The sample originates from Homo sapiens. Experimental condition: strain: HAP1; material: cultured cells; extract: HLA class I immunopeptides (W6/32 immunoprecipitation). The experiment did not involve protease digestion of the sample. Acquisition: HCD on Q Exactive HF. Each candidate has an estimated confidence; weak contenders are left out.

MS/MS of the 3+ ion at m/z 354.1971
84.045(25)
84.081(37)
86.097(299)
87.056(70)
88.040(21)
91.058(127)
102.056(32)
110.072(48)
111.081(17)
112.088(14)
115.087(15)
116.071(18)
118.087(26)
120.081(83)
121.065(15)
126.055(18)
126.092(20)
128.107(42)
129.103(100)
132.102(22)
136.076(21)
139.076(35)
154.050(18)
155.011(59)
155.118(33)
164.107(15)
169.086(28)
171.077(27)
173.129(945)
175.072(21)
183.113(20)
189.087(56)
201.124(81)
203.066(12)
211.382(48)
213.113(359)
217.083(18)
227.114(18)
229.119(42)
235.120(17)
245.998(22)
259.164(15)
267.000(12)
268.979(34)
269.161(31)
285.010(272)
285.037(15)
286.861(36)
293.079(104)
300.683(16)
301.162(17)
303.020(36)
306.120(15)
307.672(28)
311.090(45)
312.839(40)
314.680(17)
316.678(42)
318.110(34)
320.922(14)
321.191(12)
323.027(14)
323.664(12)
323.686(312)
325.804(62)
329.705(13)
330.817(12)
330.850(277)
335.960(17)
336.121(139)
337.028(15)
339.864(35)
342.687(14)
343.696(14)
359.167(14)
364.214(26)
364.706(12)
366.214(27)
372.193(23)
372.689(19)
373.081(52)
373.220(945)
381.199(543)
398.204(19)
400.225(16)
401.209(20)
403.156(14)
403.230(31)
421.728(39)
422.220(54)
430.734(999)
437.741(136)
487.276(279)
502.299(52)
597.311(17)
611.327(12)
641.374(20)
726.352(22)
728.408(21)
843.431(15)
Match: SLDSRVREV - very high
Formula: C43H77N15O16
Monoisotopic mass: 1059.5673 Da
Precursor error: +2.1 ppm
Cleavages seen: 7 of 8
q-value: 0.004
Observed mass: 1059.569 Da
Fragment ions: {"84.045": "Imm-E-H2O", "86.097": "Imm-L/I", "88.040": "Imm-D", "102.056": "Imm-E", "112.088": "Imm-R-NH3", "118.087": "y1", "173.129": "a2", "175.072": "DS-CO internal", "183.113": "b2-H2O", "201.124": "b2", "203.066": "DS internal", "229.119": "y2-H2O", "321.191": "y5-NH3 2+", "329.705": "y5 2+", "359.167": "DSR internal", "364.214": "y6-H2O 2+", "364.706": "y6-NH3 2+", "373.220": "y6 2+", "403.230": "y3", "421.728": "y7-H2O 2+", "422.220": "y7-NH3 2+", "430.734": "y7 2+", "487.276": "y8 2+", "502.299": "y4", "641.374": "y5-NH3", "728.408": "y6-NH3", "843.431": "y7-NH3"}